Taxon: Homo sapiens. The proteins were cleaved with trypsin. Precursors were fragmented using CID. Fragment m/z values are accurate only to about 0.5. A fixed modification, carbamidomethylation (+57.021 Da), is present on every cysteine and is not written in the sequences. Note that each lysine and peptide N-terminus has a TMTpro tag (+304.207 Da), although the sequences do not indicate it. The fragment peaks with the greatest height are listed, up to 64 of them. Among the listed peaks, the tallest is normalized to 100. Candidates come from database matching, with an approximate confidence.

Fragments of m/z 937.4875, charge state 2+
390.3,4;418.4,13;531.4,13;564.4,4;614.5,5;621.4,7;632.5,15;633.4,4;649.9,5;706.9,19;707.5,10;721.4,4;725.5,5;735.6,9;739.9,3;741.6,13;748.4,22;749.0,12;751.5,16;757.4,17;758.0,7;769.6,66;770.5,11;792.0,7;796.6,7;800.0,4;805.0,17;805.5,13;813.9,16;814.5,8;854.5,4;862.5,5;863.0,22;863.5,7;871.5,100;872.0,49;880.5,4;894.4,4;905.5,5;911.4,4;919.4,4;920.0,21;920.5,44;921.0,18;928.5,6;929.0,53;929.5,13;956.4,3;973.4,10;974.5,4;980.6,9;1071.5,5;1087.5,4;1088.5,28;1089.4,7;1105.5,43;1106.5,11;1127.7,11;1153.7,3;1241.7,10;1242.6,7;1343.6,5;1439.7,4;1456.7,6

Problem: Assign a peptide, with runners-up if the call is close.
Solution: IITHPNFNGNTLDN
Certainty: 99%
Alternatives: none found

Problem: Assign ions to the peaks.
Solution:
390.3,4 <a1>;418.4,13 <b1>;531.4,13 <b2>;564.4,4 <?>;614.5,5 <b3-H2O>;621.4,7 <?>;632.5,15 <b3>;633.4,4 <?>;649.9,5 <b9^2+>;706.9,19 <b10^2+>;707.5,10 <?>;721.4,4 <?>;725.5,5 <?>;735.6,9 <?>;739.9,3 <?>;741.6,13 <a4>;748.4,22 <?>;749.0,12 <?>;751.5,16 <b4-H2O>;757.4,17 <b11^2+>;758.0,7 <?>;769.6,66 <b4>;770.5,11 <b4 13C>;792.0,7 <?>;796.6,7 <?>;800.0,4 <?>;805.0,17 <?>;805.5,13 <?>;813.9,16 <?>;814.5,8 <?>;854.5,4 <?>;862.5,5 <?>;863.0,22 <?>;863.5,7 <?>;871.5,100 <b13^2+>;872.0,49 <?>;880.5,4 <?>;894.4,4 <y8>;905.5,5 <?>;911.4,4 <?>;919.4,4 <?>;920.0,21 <?>;920.5,44 <?>;921.0,18 <?>;928.5,6 <precursor-H2O^2+>;929.0,53 <?>;929.5,13 <?>;956.4,3 <?>;973.4,10 <?>;974.5,4 <?>;980.6,9 <b6>;1071.5,5 <?>;1087.5,4 <y10-H2O>;1088.5,28 <y10-NH3>;1089.4,7 <y10-NH3 13C>;1105.5,43 <y10>;1106.5,11 <y10 13C>;1127.7,11 <b7>;1153.7,3 <?>;1241.7,10 <b8>;1242.6,7 <?>;1343.6,5 <y12>;1439.7,4 <y13-NH3>;1456.7,6 <y13>

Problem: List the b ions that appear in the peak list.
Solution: b1, b2, b3, b4, b6, b7, b8, b9, b10, b11 and b13.

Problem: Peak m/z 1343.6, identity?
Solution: m/z 1343.6 is due to y12, that is, the last 12 residues (THPNFNGNTLDN), charge 1+.